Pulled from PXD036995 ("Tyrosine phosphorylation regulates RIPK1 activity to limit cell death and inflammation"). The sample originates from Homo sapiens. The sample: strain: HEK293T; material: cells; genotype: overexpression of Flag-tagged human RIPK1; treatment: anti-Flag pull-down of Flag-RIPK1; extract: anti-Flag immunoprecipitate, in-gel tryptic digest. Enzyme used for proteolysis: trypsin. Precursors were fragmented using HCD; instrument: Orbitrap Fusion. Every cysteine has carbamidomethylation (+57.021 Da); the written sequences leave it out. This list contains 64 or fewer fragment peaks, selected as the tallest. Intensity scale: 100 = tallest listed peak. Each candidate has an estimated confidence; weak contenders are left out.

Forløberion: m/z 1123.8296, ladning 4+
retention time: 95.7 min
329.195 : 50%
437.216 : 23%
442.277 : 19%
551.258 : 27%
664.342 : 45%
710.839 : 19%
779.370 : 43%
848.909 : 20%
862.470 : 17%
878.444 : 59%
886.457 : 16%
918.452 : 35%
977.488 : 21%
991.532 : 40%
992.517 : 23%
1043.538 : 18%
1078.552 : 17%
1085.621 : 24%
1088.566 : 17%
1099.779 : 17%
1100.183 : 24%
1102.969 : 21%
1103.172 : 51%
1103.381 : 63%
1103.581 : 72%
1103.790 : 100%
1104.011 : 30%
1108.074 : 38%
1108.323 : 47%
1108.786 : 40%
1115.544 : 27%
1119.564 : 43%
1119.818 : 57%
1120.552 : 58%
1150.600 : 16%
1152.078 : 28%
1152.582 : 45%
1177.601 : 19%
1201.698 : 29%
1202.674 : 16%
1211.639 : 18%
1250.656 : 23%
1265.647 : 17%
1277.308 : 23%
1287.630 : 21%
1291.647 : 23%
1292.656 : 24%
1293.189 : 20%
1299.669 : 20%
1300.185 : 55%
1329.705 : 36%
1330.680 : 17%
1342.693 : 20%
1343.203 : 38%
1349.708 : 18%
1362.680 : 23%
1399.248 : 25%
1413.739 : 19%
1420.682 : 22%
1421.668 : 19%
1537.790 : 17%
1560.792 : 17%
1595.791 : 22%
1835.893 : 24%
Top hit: LGEHNIDVLEGNEQFINAAKIITHPNFN(deam)GNTLDNDIM(ox)LIK
Probability: 0.65
Also possible: LGEHNIDVLEGNEQFINAAKIITHPN(deam)FNGNTLDNDIM(ox)LIK (prob. 0.20)
The fragments leave the site open.
Source protein: Trypsin (P00761); Location: 58-97; Taxon: Sus scrofa; Neutral mass: 4491.289 Da
What each peak is, taking the likeliest candidate:
862.470	y7
977.488	y8
1362.680	y12
1835.893	y16
918.452	y16 2+
1150.600	y20 2+
1342.693	y24 2+
1399.248	y25 2+
437.216	b4
551.258	b5
664.342	b6
779.370	b7
878.444	b8
991.532	b9
1120.552	b10
1177.601	b11
1291.647	b12
1420.682	b13
710.839	b13 2+
886.457	b24 3+
1560.792	y14-CH4SO
1119.564	parent-NH3 4+
1119.818	parent-NH3 4+ iso1
1292.656	b12 iso1
1343.203	y24 2+ iso1